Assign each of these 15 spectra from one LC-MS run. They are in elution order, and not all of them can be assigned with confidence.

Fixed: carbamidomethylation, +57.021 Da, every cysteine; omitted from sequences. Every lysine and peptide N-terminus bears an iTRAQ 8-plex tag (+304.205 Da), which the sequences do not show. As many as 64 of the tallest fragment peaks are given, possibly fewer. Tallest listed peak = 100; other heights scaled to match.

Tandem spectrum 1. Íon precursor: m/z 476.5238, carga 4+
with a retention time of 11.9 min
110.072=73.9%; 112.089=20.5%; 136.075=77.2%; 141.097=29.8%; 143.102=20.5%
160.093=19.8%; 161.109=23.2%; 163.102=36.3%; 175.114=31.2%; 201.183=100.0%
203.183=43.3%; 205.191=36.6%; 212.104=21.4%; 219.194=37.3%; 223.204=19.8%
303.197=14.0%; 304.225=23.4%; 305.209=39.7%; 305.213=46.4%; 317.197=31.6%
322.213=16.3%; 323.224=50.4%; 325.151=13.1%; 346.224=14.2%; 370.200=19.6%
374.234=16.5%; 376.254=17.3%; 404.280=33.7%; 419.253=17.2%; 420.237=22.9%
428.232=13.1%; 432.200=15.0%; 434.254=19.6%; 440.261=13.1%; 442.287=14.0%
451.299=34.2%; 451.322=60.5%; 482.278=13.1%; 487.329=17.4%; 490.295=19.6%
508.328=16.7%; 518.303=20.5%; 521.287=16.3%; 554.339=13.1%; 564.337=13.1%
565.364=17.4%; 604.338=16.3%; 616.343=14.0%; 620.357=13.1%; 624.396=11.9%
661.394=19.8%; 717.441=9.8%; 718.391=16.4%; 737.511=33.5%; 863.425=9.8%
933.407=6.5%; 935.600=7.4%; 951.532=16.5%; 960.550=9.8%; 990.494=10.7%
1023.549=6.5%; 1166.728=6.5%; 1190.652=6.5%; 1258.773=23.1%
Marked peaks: no ion series assigned
Suggested sequence: unknown

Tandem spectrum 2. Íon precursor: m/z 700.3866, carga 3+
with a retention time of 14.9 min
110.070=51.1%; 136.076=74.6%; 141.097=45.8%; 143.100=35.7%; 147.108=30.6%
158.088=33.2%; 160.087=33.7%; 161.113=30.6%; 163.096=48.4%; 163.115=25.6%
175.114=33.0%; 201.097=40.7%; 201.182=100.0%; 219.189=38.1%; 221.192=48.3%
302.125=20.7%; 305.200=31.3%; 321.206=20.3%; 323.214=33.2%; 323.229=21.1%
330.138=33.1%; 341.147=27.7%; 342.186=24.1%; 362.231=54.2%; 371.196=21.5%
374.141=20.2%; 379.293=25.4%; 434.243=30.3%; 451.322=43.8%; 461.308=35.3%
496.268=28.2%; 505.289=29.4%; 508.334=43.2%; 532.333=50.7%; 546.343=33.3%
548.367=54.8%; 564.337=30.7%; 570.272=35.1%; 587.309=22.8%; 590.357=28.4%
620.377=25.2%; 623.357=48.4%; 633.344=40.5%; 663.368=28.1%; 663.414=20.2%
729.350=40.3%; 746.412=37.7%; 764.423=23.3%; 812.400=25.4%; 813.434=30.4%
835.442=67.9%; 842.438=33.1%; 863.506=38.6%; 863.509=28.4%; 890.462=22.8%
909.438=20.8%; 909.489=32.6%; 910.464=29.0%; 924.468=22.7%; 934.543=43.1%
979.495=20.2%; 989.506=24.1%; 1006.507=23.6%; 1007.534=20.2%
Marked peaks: no ion series assigned
Suggested sequence: no reliable match

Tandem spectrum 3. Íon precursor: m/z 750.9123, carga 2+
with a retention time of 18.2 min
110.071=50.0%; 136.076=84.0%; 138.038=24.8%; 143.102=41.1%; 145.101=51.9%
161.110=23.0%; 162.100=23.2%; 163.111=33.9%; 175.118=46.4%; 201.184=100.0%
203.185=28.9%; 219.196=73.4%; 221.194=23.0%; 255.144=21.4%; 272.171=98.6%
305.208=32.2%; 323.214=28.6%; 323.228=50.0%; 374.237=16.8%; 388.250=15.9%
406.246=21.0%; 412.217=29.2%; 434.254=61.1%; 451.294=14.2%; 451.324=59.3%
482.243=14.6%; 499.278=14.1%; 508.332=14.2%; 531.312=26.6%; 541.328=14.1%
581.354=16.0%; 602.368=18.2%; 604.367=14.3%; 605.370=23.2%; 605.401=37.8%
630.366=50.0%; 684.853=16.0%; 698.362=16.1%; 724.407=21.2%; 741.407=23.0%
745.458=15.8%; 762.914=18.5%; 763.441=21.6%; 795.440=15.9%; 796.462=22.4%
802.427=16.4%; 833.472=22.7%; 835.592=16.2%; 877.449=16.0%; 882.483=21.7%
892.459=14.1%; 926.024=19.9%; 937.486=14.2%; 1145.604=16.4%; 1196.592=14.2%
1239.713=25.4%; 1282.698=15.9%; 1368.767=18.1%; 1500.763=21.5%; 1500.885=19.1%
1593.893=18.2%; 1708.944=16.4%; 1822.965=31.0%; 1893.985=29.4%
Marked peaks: no ion series assigned
Suggested sequence: unidentified

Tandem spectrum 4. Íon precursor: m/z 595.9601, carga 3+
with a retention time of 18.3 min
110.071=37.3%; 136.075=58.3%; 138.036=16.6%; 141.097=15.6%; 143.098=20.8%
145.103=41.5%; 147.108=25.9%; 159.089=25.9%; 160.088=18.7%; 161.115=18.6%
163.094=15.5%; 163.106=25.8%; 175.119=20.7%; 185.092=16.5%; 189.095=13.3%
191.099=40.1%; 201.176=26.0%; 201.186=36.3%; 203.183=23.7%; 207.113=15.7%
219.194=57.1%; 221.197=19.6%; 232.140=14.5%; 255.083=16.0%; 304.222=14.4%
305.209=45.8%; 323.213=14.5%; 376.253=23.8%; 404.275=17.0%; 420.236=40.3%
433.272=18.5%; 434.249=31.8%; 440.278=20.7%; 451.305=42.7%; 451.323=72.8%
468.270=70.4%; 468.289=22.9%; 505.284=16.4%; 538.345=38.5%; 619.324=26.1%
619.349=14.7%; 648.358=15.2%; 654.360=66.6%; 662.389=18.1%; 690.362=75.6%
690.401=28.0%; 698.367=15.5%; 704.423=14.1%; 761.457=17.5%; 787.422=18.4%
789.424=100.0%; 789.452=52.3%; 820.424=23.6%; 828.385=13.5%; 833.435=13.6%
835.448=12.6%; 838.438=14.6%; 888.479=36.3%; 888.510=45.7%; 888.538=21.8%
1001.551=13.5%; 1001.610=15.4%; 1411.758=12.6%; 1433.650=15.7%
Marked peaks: 451.323 -> y(1) +K, 538.345 -> y(2) +S, 468.270 -> b(1) +Y, 654.360 -> b(2) +W, 838.438 -> b(4) +PS, 820.424 -> b(4)-18, 440.278 -> a(1), 136.075 -> Imm-Y, 159.089 -> Imm-W, 305.209 -> tag ion
Suggested sequence: YWPSYSCSK
Match probability: 0.80

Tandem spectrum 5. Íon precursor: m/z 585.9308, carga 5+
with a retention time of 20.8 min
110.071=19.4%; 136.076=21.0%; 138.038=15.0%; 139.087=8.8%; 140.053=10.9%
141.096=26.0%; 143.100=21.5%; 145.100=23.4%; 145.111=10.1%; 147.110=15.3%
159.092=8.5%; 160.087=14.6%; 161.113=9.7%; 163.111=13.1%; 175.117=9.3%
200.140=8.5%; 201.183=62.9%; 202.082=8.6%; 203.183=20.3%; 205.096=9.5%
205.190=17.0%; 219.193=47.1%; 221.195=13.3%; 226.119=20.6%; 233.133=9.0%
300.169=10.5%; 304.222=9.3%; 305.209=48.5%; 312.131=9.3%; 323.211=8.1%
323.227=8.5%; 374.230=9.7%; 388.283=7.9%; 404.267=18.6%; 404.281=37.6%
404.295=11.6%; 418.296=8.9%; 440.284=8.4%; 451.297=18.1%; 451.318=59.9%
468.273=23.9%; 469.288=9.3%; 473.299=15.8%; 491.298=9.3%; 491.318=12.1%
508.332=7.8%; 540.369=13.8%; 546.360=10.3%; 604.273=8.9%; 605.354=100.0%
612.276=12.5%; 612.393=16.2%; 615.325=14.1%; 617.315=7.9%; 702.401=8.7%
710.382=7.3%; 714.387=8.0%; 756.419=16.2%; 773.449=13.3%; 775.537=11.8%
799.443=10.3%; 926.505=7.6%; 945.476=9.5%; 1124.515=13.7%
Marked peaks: 451.318 -> y(1) +K, 540.369 -> y(4)^2 +PVK, 404.281 -> b(1) +V, 491.318 -> b(2) +S, 605.354 -> b(3) +N, 702.401 -> b(4) +P, 773.449 -> b(5) +A, 473.299 -> b(2)-18, 756.419 -> b(5)-17, 226.119 -> internal PAG
Suggested sequence: VSNPAGGQSNILFGEAPVKK
Match probability: 0.90
Mass error: -23.1 ppm

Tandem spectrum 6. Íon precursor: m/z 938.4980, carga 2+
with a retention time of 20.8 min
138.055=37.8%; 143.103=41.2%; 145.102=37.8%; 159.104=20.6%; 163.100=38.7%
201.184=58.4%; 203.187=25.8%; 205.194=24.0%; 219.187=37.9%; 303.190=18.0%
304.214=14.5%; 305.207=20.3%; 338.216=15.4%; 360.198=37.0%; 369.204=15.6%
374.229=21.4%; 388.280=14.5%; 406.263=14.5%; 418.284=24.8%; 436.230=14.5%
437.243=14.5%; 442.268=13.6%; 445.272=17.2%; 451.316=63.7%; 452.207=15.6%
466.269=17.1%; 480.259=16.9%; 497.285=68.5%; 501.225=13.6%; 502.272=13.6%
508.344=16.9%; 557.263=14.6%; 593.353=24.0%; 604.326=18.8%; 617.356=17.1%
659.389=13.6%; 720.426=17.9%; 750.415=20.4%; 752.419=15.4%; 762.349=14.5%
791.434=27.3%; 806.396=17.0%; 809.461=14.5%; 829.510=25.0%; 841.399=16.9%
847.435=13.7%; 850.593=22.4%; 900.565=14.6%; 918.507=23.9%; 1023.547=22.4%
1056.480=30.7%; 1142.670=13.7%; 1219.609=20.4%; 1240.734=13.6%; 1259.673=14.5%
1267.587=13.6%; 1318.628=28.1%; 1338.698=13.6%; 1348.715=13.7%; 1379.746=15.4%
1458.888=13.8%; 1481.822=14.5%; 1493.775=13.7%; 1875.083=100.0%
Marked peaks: no ion series assigned
Suggested sequence: no peptide assigned

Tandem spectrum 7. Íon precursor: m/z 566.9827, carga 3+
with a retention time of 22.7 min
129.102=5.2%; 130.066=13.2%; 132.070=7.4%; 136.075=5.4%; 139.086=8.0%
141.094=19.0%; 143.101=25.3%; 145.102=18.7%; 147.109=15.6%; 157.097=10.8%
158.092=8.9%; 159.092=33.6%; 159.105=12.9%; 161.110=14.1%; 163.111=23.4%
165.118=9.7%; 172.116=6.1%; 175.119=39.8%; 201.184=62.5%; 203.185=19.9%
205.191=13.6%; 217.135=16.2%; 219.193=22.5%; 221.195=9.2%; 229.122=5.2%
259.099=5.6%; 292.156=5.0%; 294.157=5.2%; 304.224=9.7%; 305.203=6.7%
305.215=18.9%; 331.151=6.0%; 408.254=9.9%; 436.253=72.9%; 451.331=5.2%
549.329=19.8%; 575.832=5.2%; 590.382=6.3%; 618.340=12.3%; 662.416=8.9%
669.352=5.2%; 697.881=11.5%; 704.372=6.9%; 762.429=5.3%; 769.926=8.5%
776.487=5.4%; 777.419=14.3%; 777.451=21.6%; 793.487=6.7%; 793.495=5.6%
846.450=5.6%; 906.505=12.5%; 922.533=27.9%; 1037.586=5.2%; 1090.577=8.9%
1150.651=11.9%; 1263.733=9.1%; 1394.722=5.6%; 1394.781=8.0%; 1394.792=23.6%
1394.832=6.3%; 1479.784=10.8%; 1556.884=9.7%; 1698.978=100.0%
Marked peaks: 175.119 -> y(1) +R, 793.487 -> y(4) +AKD, 922.533 -> y(5) +E, 1150.651 -> y(7) +LD, 575.832 -> y(7)^2, 1263.733 -> y(8) +L, 436.253 -> b(1) +M, 549.329 -> b(2) +L, 662.416 -> b(3) +L, 777.451 -> b(4) +D, 906.505 -> b(5) +E, 158.092 -> y(1)-17, 408.254 -> a(1), 1698.978 -> precursor, 305.215 -> tag ion
Suggested sequence: MLLDEAKDR
Match probability: 0.99
Mass error: -19.6 ppm; Source protein: Integrase catalytic domain-containing protein (Ahy_A02g008675, A0A445EEX5); Position in protein: 54-62

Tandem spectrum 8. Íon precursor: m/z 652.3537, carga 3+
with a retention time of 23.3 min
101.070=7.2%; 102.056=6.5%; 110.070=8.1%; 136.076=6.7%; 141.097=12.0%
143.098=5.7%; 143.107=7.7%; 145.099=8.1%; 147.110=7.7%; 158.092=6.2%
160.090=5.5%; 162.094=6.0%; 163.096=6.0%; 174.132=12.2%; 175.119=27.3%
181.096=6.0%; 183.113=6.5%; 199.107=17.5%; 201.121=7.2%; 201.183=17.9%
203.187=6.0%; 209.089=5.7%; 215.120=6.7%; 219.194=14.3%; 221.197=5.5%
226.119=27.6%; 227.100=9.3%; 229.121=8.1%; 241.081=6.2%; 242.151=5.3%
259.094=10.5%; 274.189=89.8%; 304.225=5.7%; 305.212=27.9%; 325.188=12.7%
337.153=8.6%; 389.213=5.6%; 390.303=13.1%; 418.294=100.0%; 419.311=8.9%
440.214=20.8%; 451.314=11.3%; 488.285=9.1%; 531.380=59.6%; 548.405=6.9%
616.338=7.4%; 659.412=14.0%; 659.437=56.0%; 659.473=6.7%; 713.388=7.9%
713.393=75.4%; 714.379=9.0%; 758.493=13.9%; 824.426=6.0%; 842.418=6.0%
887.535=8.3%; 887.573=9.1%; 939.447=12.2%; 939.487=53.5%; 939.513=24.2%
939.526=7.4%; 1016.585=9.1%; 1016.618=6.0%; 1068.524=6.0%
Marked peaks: 175.119 -> y(1) +R, 274.189 -> y(2) +V, 389.213 -> y(3) +D, 488.285 -> y(4) +V, 616.338 -> y(5) +Q, 713.393 -> y(6) +P, 939.487 -> y(8) +PE, 1068.524 -> y(9) +E, 418.294 -> b(1) +I, 531.380 -> b(2) +I, 659.437 -> b(3) +Q, 758.493 -> b(4) +V, 887.535 -> b(5) +E, 1016.585 -> b(6) +E, 158.092 -> y(1)-17, 824.426 -> y(7)-18, 390.303 -> a(1), 199.107 -> internal EP-28, 209.089 -> internal EP-18, 226.119 -> internal PQ, 227.100 -> internal EP, 241.081 -> internal EE-18, 242.151 -> internal IQ, 259.094 -> internal EE, 325.188 -> internal PQV, 440.214 -> internal PQVD, 101.070 -> Imm-Q, 102.056 -> Imm-E, 305.212 -> tag ion
Suggested sequence: IIQVEEPEPQVDVR
Match probability: 0.99
Mass error: -14.6 ppm

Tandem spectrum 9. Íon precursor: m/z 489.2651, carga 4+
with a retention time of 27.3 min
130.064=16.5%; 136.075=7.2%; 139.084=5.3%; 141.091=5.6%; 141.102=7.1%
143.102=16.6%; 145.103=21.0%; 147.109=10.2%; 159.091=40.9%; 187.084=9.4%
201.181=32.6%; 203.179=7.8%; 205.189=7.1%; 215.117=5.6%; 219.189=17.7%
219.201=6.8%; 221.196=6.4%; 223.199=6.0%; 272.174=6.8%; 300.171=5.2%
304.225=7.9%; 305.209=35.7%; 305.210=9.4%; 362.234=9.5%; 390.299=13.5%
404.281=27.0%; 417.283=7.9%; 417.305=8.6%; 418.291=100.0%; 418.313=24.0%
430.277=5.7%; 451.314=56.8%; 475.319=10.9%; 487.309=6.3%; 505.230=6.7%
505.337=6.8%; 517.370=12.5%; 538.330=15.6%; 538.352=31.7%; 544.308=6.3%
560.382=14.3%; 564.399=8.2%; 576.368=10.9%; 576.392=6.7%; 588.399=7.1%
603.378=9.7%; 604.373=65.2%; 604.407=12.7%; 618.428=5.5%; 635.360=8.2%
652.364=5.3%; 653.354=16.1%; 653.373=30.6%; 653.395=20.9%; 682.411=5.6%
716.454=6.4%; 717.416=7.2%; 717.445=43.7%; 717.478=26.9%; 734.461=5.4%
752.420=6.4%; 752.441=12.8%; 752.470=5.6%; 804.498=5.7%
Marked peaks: no ion series assigned
Suggested sequence: no reliable match

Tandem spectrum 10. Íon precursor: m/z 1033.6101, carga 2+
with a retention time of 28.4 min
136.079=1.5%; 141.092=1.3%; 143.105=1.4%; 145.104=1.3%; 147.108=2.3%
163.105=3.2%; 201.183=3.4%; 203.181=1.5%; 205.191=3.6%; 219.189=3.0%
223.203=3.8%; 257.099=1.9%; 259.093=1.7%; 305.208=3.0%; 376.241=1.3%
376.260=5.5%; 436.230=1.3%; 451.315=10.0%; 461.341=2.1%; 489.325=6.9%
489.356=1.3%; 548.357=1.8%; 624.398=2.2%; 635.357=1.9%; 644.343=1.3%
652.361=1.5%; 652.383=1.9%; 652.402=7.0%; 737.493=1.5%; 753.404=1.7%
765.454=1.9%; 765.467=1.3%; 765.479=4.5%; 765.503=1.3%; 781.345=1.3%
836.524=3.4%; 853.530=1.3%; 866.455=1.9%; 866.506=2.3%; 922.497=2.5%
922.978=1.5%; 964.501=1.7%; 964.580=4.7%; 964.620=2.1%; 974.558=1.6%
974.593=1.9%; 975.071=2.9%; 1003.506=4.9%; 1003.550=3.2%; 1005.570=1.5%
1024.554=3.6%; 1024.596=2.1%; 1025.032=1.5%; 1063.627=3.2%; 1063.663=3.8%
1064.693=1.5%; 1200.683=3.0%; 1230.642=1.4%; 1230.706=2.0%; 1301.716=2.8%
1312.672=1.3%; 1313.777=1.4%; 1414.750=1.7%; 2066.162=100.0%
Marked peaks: 451.315 -> y(1) +K, 765.479 -> y(4) +RSA, 836.524 -> y(5) +A, 964.580 -> y(6) +Q, 974.558 -> b(6), 1230.642 -> b(9) +AGQ, 1301.716 -> b(10) +A, 1024.596 -> precursor-18^2, 2066.162 -> precursor, 305.208 -> tag ion
Suggested sequence: LENVVDAGQARSAK
Match probability: 0.60

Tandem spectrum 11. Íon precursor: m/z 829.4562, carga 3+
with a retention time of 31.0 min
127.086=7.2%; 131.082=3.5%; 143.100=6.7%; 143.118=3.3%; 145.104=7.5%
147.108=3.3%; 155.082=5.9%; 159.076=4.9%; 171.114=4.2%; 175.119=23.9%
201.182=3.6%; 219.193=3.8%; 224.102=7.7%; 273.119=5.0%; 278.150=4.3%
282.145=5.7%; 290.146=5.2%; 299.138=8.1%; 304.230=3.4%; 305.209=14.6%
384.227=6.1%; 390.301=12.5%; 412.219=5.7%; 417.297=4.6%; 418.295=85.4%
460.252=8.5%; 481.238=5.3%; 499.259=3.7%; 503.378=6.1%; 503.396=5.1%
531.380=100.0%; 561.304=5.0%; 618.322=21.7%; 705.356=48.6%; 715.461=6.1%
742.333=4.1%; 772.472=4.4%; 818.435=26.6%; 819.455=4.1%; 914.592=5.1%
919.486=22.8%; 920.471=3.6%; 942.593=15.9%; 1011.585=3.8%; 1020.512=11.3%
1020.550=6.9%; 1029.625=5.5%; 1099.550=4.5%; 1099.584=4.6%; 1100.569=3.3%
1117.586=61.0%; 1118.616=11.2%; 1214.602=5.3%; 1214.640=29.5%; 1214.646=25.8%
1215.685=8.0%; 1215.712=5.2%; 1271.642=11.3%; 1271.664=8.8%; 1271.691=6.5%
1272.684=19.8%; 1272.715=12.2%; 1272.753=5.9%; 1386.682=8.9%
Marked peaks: 175.119 -> y(1) +R, 290.146 -> y(2) +D, 460.252 -> y(4) +GI, 561.304 -> y(5) +T, 618.322 -> y(6) +G, 705.356 -> y(7) +S, 818.435 -> y(8) +L, 919.486 -> y(9) +T, 1117.586 -> y(11) +PT, 1214.640 -> y(12) +P, 1271.664 -> y(13) +G, 1386.682 -> y(14) +D, 418.295 -> b(1) +I, 531.380 -> b(2) +L, 715.461 -> b(4) +PS, 942.593 -> b(7) +GGI, 1029.625 -> b(8) +S, 1215.685 -> b(10) +AD, 1272.715 -> b(11) +G, 273.119 -> y(2)-17, 1099.584 -> y(11)-18, 1100.569 -> y(11)-17, 390.301 -> a(1), 503.378 -> a(2), 914.592 -> a(7), 127.086 -> internal GP-28, 131.082 -> internal SA-28, 143.118 -> internal GI-28, 155.082 -> internal GP, 159.076 -> internal SA, 171.114 -> internal GI, 299.138 -> internal PSGG, 412.219 -> internal PSGGI
Suggested sequence: ILPSGGISADGPPTTLSGTGIDR
Match probability: 0.99
Mass error: +5.5 ppm

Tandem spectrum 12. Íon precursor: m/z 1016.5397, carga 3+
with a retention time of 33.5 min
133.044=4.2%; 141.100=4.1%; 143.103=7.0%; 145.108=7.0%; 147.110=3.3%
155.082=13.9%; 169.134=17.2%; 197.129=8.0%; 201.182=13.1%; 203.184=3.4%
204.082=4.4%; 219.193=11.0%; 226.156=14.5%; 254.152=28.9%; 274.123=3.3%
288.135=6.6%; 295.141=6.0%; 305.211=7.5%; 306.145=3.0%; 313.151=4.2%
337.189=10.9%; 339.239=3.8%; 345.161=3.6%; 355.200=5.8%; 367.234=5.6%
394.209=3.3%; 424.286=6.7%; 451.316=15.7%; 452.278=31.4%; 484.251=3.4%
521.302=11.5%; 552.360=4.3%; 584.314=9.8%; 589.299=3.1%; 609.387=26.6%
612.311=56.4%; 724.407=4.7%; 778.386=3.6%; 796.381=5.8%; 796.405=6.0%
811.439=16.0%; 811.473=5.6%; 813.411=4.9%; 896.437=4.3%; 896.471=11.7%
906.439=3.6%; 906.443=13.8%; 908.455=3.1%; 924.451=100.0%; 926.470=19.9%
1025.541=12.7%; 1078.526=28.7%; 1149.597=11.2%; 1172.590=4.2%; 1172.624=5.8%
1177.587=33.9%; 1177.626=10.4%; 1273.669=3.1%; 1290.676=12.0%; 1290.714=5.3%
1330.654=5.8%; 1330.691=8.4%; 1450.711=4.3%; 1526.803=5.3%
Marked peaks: 451.316 -> y(1) +K, 552.360 -> y(2) +T, 609.387 -> y(3) +G, 724.407 -> y(4) +D, 811.439 -> y(5) +S, 926.470 -> y(6) +D, 1025.541 -> y(7) +V, 1172.624 -> y(8) +F, 1273.669 -> y(9) +T, 1330.691 -> y(10) +G, 1526.803 -> y(12) +PV, 452.278 -> b(1) +F, 612.311 -> b(2) +C, 796.405 -> b(4) +PS, 924.451 -> b(5) +Q, 1078.526 -> b(7) +PG, 1177.587 -> b(8) +V, 1290.676 -> b(9) +I, 1450.711 -> b(10) +C, 908.455 -> y(6)-18, 778.386 -> b(4)-18, 906.443 -> b(5)-18, 424.286 -> a(1), 584.314 -> a(2), 1149.597 -> a(8), 155.082 -> internal PG, 169.134 -> internal PV-28, 197.129 -> internal PV, 254.152 -> internal PGV, 274.123 -> internal IC, 288.135 -> internal GTF-18, 295.141 -> internal PSQ-18, 306.145 -> internal GTF, 313.151 -> internal PSQ, 345.161 -> internal ICA, 355.200 -> internal PVGT, 367.234 -> internal PGVI, 133.044 -> Imm-C(cam), 305.211 -> tag ion
Suggested sequence: FCPSQPGVICAPVGTFVDSDGTK
Match probability: 0.99
Mass error: +20.3 ppm; Source protein: Uncharacterized protein (Ahy_A05g023646, A0A445D4P4); Position in protein: 156-178

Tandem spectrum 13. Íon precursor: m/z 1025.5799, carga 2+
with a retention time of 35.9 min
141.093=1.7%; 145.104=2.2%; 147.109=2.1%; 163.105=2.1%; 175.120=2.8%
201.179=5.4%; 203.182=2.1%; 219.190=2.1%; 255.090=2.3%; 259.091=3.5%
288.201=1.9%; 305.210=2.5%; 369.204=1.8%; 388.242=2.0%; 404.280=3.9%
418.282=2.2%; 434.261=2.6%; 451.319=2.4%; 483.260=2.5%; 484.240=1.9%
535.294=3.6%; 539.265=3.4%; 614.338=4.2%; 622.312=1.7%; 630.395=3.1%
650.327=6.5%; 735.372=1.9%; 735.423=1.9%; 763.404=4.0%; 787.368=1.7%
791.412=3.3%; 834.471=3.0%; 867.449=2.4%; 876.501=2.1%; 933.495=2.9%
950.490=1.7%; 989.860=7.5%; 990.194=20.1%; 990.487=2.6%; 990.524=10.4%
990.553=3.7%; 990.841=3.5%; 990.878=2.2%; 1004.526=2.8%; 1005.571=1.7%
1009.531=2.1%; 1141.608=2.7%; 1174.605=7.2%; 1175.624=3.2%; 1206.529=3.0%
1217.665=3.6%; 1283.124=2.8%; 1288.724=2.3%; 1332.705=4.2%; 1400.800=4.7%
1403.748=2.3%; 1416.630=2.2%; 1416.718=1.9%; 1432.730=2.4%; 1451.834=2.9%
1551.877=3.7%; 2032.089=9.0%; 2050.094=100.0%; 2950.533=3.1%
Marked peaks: 175.120 -> y(1) +R, 791.412 -> y(9), 1004.526 -> y(11) +NV, 1174.605 -> y(13) +GL, 1400.800 -> y(15) +LL, 535.294 -> b(2) +TE, 650.327 -> b(3) +D, 763.404 -> b(4) +L, 876.501 -> b(5) +L, 735.423 -> a(4)
Suggested sequence: TEDLLGLNVGLGSSGTGR
Match probability: 0.90
Mass error: +21.6 ppm

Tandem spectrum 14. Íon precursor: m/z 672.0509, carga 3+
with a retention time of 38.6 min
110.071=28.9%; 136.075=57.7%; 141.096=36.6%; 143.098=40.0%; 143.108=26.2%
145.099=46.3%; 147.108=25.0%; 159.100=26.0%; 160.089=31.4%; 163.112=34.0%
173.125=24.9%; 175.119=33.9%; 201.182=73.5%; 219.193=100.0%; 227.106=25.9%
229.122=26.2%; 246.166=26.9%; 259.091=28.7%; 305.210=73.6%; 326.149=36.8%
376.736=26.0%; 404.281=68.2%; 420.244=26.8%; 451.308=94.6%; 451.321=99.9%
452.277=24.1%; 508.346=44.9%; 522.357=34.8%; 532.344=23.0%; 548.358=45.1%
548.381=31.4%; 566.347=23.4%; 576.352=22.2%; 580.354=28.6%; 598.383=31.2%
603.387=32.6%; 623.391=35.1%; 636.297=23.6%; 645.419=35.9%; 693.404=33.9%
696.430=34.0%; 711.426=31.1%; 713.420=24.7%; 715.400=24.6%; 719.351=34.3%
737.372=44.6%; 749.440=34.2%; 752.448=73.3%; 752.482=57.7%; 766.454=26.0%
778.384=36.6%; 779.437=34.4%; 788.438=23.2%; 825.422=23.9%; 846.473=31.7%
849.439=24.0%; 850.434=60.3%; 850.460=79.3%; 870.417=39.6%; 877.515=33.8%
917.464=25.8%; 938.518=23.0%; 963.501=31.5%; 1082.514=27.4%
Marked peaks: 451.321 -> y(1) +K, 598.383 -> y(2) +F, 752.448 -> y(4) +PG, 376.736 -> y(4)^2, 737.372 -> b(4), 850.434 -> b(5) +L, 719.351 -> b(4)-18, 305.210 -> tag ion
Suggested sequence: ESDTLIVSLPGFK
Match probability: 0.90
Mass error: -14.8 ppm

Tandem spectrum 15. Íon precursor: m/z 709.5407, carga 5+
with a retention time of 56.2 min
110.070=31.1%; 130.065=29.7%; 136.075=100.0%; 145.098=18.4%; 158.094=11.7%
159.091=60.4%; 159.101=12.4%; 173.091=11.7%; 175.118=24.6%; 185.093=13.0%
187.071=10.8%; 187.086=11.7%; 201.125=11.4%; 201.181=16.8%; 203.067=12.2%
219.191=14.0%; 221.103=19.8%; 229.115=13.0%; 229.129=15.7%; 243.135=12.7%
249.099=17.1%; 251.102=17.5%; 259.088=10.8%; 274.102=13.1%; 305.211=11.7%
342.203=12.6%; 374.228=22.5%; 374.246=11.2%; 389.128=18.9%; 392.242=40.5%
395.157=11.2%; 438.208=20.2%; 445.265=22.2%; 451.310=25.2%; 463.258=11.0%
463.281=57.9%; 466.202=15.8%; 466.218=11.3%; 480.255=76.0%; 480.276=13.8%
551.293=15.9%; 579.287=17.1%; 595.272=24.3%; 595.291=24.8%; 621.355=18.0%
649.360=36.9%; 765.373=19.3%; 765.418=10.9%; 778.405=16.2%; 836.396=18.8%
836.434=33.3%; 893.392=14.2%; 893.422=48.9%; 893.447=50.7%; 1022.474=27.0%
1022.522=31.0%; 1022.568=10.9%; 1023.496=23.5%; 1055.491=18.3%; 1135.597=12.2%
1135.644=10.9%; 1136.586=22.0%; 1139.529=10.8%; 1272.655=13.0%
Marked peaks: 175.118 -> y(1) +R, 480.255 -> y(4) +AYA, 595.291 -> y(5) +D, 836.434 -> y(8) +AAV, 1022.522 -> y(9) +W, 1135.597 -> y(10) +I, 1272.655 -> y(11) +H, 765.373 -> y(13)^2 +EQ, 392.242 -> b(1) +S, 463.281 -> b(2) +A, 649.360 -> b(3) +W, 778.405 -> b(4) +E, 893.422 -> b(5) +D, 158.094 -> y(1)-17, 229.129 -> y(2)-17, 445.265 -> b(2)-18, 1139.529 -> b(7)-18, 621.355 -> a(3), 145.098 -> internal TA-28, 173.091 -> internal TA, 187.071 -> internal DA, 203.067 -> internal SD, 274.102 -> internal ASD, 342.203 -> internal DLI, 389.128 -> internal SDAD, 466.202 -> internal AEQH, 110.070 -> Imm-H, 136.075 -> Imm-Y, 159.091 -> Imm-W, 305.211 -> tag ion
Suggested sequence: SAWEDYTTASDADLIAEQHIWAAVDAYAR
Match probability: 0.90
Mass error: -6.4 ppm

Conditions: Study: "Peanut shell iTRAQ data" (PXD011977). Sample organism: Arachis hypogaea. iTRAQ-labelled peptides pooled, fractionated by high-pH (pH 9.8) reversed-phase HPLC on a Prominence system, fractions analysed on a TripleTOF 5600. Enzyme used for proteolysis: trypsin. Mass spectrometer used: TripleTOF 5600.